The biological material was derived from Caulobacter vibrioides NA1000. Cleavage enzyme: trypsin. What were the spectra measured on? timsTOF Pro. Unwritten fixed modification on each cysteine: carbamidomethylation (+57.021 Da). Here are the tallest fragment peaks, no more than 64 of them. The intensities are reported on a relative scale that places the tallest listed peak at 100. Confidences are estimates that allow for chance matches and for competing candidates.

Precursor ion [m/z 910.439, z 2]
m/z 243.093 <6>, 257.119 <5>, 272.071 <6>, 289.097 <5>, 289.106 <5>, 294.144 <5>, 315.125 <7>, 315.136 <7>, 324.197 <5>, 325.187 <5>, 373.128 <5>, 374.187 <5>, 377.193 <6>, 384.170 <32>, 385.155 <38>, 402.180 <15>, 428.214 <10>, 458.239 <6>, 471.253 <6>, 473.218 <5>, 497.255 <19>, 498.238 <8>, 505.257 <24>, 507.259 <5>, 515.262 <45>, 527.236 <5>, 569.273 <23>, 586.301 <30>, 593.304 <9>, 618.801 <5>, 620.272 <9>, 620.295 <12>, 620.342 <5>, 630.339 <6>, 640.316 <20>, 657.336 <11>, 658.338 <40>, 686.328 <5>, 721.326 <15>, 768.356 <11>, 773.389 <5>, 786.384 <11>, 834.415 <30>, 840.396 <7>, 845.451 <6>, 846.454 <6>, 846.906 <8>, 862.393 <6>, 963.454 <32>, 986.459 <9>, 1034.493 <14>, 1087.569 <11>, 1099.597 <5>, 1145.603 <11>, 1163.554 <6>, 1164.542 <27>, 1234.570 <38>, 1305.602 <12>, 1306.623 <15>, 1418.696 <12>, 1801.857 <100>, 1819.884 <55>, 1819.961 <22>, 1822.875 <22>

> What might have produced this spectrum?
{"QCLLAAEAELTDGAAMR": "secure, 99%"}

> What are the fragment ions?
b(2)-NH3 at 272.071, b(2) at 289.097, a(3) at 374.187, y(3) at 377.193, b(3)-H2O at 384.170, b(3)-NH3 at 385.155, b(3) at 402.180, internal CLLA at 458.239, y(9)-H2O 2+ at 473.218, b(4)-H2O at 497.255, b(4)-NH3 at 498.238, y(5) at 505.257, b(4) at 515.262, b(5)-NH3 at 569.273, b(5) at 586.301, y(6) at 620.272, b(6)-NH3 at 640.316, b(6) at 657.336, y(7) at 721.326, b(7)-H2O at 768.356, b(7) at 786.384, y(8) at 834.415, b(8)-NH3 at 840.396, y(9) at 963.454, b(9) at 986.459, y(10) at 1034.493, y(11) at 1163.554, y(12) at 1234.570, y(13) at 1305.602, y(14) at 1418.696
Probable second peptide in the scan: GEQITFGELAEVNGTVR/2 at m/z 910.46, with b(4) at 428.214, y(8) at 845.451, b(8) at 862.393, y(10) at 1087.569